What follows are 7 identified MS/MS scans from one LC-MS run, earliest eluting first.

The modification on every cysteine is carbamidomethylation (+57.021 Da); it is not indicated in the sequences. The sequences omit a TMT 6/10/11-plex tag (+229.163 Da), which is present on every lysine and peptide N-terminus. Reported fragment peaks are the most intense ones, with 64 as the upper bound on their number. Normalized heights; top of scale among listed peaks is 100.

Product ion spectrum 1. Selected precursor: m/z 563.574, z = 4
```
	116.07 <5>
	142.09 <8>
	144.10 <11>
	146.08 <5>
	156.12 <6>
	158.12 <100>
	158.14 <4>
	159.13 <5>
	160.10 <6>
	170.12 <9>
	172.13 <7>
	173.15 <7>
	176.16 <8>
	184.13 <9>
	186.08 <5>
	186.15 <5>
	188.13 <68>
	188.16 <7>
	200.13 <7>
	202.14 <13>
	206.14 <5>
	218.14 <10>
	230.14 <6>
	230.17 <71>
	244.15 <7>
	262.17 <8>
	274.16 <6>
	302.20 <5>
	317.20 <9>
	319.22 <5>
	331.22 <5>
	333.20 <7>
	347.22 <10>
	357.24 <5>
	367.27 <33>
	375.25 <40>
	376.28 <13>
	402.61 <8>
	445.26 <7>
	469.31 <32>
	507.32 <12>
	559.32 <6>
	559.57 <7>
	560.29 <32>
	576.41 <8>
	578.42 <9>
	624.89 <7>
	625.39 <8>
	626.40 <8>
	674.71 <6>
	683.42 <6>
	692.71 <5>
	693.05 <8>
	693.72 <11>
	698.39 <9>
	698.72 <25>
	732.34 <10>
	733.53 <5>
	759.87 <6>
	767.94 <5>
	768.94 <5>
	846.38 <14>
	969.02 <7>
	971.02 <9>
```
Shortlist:
- SQDGN(+0.98)NAEKDKK	0.85
- SQDGNN(+0.98)AEKDKK	0.10
The doubt is over which residue is modified.
Chemical formula: C84[13C]16H167N21[15N]4O32
Species: Mus musculus
Peak labels (top candidate): 230.17 (tag ion), 317.20 (b_1+), 367.27 (y_2++), 376.28 (y_1+), 402.61 (y_4+++), 445.26 (b_2+), 469.31 (y_6+++), 507.32 (y_7+++), 559.32 (precursor-NH3++++), 559.57 (precursor-NH3++++ iso1), 560.29 (b_3+), 732.34 (b_5+), 733.53 (y_2+), 759.87 (b_10++), 846.38 (b_6+)

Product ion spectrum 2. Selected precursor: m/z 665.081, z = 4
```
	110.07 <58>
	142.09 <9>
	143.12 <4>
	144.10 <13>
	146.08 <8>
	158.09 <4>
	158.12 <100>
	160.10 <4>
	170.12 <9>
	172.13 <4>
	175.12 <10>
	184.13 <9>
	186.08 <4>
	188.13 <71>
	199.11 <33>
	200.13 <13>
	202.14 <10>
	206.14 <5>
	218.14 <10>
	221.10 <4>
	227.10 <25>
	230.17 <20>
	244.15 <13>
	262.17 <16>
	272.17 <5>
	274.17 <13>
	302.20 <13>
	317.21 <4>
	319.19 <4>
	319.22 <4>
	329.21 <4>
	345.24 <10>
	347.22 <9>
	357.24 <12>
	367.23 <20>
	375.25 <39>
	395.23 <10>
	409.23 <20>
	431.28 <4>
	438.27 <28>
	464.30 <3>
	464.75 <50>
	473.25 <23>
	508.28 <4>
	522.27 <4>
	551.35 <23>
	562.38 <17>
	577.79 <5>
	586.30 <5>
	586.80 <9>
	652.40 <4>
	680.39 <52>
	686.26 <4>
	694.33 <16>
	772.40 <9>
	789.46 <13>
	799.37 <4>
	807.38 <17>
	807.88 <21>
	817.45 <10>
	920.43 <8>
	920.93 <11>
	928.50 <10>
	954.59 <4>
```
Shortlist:
- HALEHPEPESEQN(+0.98)GLERPGSGR with an M+1 precursor	0.85
- other	0.15
Chemical formula: C108[13C]4H175N34[15N]O40
Species: Mus musculus
Peak labels: 110.07 (H immonium), 158.09 (y_1-NH3+), 175.12 (y_1+), 230.17 (tag ion), 367.23 (b_1+), 409.23 (b_5++), 438.27 (b_2+), 464.75 (y_9++), 473.25 (y_5+), 522.27 (b_7++), 551.35 (b_3+), 577.79 (y_11-NH3++), 586.30 (y_11++), 586.80 (y_11++ iso1), 652.40 (a_4+), 680.39 (b_4+), 686.26 (internal-PESEQN(+0.98)), 694.33 (y_13++), 789.46 (a_5+), 817.45 (b_5+), 920.43 (y_17++), 920.93 (y_17++ iso1), 928.50 (y_9+)

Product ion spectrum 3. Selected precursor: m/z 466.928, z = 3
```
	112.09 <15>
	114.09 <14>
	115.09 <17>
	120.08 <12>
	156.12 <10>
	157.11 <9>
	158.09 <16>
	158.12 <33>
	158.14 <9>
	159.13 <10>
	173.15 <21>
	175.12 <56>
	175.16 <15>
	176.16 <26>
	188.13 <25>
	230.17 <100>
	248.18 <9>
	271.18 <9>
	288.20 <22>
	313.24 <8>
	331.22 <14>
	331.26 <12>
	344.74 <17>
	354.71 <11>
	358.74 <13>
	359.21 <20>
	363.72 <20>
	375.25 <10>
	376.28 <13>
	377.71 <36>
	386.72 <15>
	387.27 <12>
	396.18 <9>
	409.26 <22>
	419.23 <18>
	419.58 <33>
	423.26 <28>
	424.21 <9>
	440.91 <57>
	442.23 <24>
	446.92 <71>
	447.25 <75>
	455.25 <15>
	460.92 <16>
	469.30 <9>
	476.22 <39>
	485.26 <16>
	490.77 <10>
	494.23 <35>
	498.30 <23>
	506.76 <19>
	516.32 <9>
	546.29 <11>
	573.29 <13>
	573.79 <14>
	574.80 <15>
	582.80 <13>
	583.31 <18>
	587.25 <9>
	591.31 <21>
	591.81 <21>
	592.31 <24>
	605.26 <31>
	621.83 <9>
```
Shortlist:
- EKEEVIR with a calcium ion in place of two protons (+37.947 Da); the site is not settled	0.90
Species: Mus musculus
Peak labels: 112.09 (R-NH3 immonium), 157.11 (y_1-H2O+), 158.09 (y_1-NH3+), 175.12 (y_1+), 230.17 (tag ion), 271.18 (y_2-NH3+), 288.20 (y_2+), 377.71 (b_2++), 387.27 (y_3+), 442.23 (b_3++), 460.92 (precursor-H2O+++), 498.30 (y_4-H2O+), 506.76 (b_4++), 516.32 (y_4+)

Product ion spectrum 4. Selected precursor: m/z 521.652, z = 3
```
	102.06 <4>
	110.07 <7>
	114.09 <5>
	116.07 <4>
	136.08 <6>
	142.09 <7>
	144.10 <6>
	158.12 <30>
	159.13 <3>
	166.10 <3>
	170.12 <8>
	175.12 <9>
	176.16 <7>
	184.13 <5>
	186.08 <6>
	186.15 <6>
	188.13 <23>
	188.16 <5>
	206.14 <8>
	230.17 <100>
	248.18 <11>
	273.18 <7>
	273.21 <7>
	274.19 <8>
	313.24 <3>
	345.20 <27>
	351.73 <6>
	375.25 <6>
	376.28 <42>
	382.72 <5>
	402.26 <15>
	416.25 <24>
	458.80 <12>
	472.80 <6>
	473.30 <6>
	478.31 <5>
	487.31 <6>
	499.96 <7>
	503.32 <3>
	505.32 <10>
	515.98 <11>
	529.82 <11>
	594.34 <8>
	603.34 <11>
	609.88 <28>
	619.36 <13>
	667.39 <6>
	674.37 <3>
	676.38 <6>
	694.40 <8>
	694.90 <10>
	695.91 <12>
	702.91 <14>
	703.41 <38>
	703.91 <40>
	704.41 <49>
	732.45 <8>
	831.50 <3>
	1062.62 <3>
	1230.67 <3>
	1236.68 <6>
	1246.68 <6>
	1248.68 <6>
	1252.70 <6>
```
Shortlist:
- DKQ(+0.98)LNEK	0.99
Chemical formula: C60[13C]12H122N13[15N]3O21
Species: Mus musculus
Peak labels: 102.06 (E immonium), 230.17 (tag ion), 345.20 (b_1+), 351.73 (b_2++), 376.28 (y_1+), 416.25 (b_3++), 472.80 (b_4++), 473.30 (b_4++ iso1), 487.31 (y_2-H2O+), 505.32 (y_2+), 515.98 (precursor-NH3+++), 529.82 (b_5++), 594.34 (b_6++), 609.88 (y_6++), 619.36 (y_3+), 732.45 (y_4+), 831.50 (b_3+)

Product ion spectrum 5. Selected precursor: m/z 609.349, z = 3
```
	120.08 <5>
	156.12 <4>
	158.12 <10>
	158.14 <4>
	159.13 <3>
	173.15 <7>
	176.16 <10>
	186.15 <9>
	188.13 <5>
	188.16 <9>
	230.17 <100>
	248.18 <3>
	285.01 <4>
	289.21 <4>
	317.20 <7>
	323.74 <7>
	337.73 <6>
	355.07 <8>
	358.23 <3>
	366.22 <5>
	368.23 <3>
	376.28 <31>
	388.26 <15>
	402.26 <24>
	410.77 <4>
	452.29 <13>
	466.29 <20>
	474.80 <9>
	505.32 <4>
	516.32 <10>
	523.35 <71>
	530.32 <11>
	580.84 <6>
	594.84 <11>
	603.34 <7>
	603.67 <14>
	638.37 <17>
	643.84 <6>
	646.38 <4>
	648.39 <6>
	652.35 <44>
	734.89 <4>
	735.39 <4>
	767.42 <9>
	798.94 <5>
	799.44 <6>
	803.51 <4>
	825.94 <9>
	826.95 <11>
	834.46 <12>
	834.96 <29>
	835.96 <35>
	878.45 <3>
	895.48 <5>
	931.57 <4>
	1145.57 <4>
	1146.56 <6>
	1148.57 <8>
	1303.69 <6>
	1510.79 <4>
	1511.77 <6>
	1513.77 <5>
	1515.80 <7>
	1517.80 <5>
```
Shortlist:
- SKEQQEDFK	0.99
Chemical formula: C72[13C]12H135N16[15N]3O25
Species: Mus musculus
Cleavage: one end was not made by the enzyme
Peak labels: 120.08 (F immonium), 230.17 (tag ion), 289.21 (a_1+), 317.20 (b_1+), 337.73 (b_2++), 376.28 (y_1+), 402.26 (b_3++), 466.29 (b_4++), 523.35 (y_2+), 530.32 (b_5++), 594.84 (b_6++), 603.34 (precursor-H2O+++), 603.67 (precursor-NH3+++), 638.37 (y_3+), 643.84 (b_7-NH3++), 652.35 (b_7++), 767.42 (y_4+), 803.51 (b_3+), 878.45 (y_5-NH3+), 895.48 (y_5+), 931.57 (b_4+), 1303.69 (b_7+)

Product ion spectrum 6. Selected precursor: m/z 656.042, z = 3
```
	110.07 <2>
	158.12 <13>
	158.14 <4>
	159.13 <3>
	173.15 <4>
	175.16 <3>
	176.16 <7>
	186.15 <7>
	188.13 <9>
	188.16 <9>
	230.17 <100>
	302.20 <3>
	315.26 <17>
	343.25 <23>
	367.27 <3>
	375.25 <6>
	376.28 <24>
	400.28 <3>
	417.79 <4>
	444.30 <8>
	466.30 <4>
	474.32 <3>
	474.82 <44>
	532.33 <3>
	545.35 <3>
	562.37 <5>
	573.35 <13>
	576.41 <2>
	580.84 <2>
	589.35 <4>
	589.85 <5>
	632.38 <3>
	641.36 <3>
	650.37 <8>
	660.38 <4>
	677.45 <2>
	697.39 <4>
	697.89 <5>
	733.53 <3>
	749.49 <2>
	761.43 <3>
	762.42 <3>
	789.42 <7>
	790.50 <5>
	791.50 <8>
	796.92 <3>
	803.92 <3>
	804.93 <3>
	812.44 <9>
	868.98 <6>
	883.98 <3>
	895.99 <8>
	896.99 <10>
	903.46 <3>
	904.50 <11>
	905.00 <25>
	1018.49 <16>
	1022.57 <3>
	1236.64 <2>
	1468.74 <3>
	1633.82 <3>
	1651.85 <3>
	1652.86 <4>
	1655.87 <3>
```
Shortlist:
- LTESENDNTKK	0.99
Chemical formula: C75[13C]12H147N18[15N]3O29
Species: Mus musculus
Cleavage: one end was not made by the enzyme
Peak labels: 230.17 (tag ion), 315.26 (a_1+), 343.25 (b_1+), 367.27 (y_2++), 376.28 (y_1+), 417.79 (y_3++), 444.30 (b_2+), 466.30 (y_4-NH3++), 474.82 (y_4++), 532.33 (y_5++), 545.35 (a_3+), 573.35 (b_3+), 580.84 (y_6-NH3++), 589.35 (y_6++), 589.85 (y_6++ iso1), 632.38 (a_4+), 650.37 (precursor-NH3+++), 660.38 (b_4+), 697.39 (y_8++), 697.89 (y_8++ iso1), 733.53 (y_2+), 761.43 (a_5+), 789.42 (b_5+), 803.92 (y_10-NH3++), 812.44 (y_10++), 903.46 (b_6+), 1018.49 (b_7+)

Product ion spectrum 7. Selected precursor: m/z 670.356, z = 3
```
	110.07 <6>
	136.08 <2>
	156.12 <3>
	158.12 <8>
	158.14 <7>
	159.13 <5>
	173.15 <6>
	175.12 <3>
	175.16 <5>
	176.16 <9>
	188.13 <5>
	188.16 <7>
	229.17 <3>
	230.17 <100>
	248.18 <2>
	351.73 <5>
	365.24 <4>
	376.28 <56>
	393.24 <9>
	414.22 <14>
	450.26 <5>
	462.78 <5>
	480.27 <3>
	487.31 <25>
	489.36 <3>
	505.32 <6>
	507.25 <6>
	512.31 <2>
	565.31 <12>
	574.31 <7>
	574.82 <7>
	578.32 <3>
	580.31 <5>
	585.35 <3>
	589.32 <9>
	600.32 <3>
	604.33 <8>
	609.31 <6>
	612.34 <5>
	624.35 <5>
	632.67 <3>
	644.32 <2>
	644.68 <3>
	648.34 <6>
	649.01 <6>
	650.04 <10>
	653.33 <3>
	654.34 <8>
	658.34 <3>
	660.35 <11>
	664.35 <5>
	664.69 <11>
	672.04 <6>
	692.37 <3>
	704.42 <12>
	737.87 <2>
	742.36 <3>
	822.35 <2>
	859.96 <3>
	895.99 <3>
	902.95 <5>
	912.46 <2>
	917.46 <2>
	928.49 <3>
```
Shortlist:
- YSESVKDAQEK plus a calcium ion in place of two protons (+37.947 Da), site not determined	0.90
Species: Mus musculus
Peak labels: 136.08 (Y immonium), 230.17 (tag ion), 365.24 (a_1+), 376.28 (y_1+), 393.24 (b_1+), 480.27 (b_2+), 487.31 (y_2-H2O+), 505.32 (y_2+), 609.31 (b_3+), 644.32 (b_7-H2O++), 653.33 (b_7++), 664.35 (precursor-H2O+++), 664.69 (precursor-NH3+++), 692.37 (y_8-NH3++), 704.42 (y_4+)

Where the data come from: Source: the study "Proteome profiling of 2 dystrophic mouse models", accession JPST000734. The sample was sourced from Mus musculus. Conditions of this sample: strain: C57BL/6 background; material: tibialis anterior muscle; health: mixed: healthy and Duchenne muscular dystrophy models; time: 80 weeks of age; multiplexed genotypes: wild type, mdx, mdx52 (3 mice each); fraction: IEF fraction 66. The protease used was trypsin. The spectra come from Q Exactive, and fragmentation was by HCD.